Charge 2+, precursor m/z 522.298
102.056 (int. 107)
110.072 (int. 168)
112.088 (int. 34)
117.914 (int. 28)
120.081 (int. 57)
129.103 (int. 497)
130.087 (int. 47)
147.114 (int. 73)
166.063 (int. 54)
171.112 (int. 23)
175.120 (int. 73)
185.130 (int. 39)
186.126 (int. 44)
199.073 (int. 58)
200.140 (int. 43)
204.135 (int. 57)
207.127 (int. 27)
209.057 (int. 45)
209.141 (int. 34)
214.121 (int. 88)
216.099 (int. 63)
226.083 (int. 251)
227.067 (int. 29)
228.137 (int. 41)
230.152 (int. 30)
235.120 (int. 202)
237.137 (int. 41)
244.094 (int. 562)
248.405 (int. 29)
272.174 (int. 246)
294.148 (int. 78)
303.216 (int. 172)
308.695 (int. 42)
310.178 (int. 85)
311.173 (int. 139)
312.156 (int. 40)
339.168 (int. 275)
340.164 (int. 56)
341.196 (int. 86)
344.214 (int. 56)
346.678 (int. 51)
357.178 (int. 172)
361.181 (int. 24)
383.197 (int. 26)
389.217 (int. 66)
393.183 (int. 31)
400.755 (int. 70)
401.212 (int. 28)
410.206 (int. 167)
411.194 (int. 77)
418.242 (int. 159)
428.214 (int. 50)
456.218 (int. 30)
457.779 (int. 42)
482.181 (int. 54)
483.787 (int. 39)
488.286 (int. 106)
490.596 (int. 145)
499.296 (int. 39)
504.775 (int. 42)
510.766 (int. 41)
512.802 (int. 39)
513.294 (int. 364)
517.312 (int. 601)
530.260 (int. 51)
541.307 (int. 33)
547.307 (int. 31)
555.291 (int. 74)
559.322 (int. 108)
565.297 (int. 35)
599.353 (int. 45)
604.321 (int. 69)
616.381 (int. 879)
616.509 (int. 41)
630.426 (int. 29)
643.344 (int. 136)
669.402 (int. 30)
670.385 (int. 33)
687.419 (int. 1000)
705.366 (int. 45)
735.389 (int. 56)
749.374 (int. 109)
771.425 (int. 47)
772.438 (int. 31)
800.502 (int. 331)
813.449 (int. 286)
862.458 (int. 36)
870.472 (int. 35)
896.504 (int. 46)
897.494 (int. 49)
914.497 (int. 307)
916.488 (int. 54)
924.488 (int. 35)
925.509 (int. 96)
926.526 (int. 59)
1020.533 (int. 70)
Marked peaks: 147.114 y1; 303.216 y2; 418.242 y3; 517.312 y4; 616.381 y5; 308.695 y5++; 687.419 y6; 344.214 y6++; 800.502 y7; 400.755 y7++; 457.779 y8++; 244.094 b2; 357.178 b3; 428.214 b4; 897.494 b8; 129.103 y1-H2O; 130.087 y1-NH3; 401.212 y3-NH3; 499.296 y4-H2O; 599.353 y5-NH3; 669.402 y6-H2O; 670.385 y6-NH3; 226.083 b2-H2O; 227.067 b2-NH3; 339.168 b3-H2O; 410.206 b4-H2O; 411.194 b4-NH3; 102.056 a1; 216.099 a2; 513.294 precursor-H2O++; 171.112 int. AV; 185.130 int. LA; 200.140 int. NL-CO; 228.137 int. NL; 112.088 imm(R-NH3)
Match: ENLAVVDRK
Confidence: 0.99
Modifications: none
Bond coverage: 8 of 8
Measured neutral mass: 1042.581 Da
Order not shown by the fragments: none
Likely interfering peptide: KTGIIEEPR (2+, m/z 521.80): 175.120 y1; 230.152 b2; 272.174 y2; 530.260 y4; 643.344 y5; 771.425 b7; 813.449 y7; 914.497 y8

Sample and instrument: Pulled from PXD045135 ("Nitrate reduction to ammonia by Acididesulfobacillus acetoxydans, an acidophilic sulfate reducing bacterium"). Material from Acididesulfobacillus acetoxydans was analysed. The sample: strain: DSM 29876; material: cells; medium: anoxic basal medium with glycerol and yeast extract; time: mid-exponential phase; treatment: sulfate as electron acceptor (20 mM sulfate). The peptides result from digestion with trypsin. Peptides were fragmented with HCD and the spectra were recorded on Orbitrap Exploris 480.